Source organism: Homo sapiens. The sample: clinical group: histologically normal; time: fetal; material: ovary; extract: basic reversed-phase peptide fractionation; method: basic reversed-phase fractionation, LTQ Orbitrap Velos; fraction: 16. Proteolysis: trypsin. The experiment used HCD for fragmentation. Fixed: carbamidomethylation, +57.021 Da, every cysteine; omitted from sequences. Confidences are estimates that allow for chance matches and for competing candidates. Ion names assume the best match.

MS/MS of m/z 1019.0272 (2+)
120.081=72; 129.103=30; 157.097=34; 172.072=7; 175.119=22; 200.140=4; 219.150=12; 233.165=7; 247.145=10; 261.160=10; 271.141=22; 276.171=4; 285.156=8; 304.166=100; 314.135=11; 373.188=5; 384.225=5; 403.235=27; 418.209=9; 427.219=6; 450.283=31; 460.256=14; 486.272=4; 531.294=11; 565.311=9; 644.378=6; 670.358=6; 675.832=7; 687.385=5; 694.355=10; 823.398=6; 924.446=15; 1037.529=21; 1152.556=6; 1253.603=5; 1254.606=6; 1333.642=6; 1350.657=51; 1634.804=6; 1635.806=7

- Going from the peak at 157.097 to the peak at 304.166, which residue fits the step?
  Peak-to-peak difference 147.069; matches phenylalanine (F), residue mass 147.068.

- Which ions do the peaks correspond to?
  120.081 (Imm-F) | 129.103 (a1) | 157.097 (b1) | 172.072 (internal GN) | 175.119 (y1) | 219.150 (internal FV-CO) | 247.145 (internal FV) | 271.141 (internal VGN) | 276.171 (a2) | 285.156 (internal GNL) | 304.166 (b2) | 314.135 (internal PTD) | 384.225 (internal VGNL) | 403.235 (b3) | 418.209 (internal FVGN) | 427.219 (internal LPTD) | 450.283 (y3) | 460.256 (b4) | 565.311 (y4) | 670.358 (b6-NH3) | 675.832 (y11²⁺) | 687.385 (b6) | 694.355 (y5) | 823.398 (y6) | 924.446 (y7) | 1037.529 (y8) | 1152.556 (y9) | 1253.603 (y10) | 1254.606 (y10+i) | 1350.657 (y11) | 1634.804 (y14) | 1635.806 (y14+i)

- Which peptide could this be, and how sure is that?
  [Carbamyl]-LFVGNLPTDITEEDFKR 99%

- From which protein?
  Paraspeckle component 1 (PSPC1, Q8WXF1), residues 84 to 100.

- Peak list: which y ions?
  y1, y3, y4, y5, y6, y7, y8, y9, y10, y11 and y14.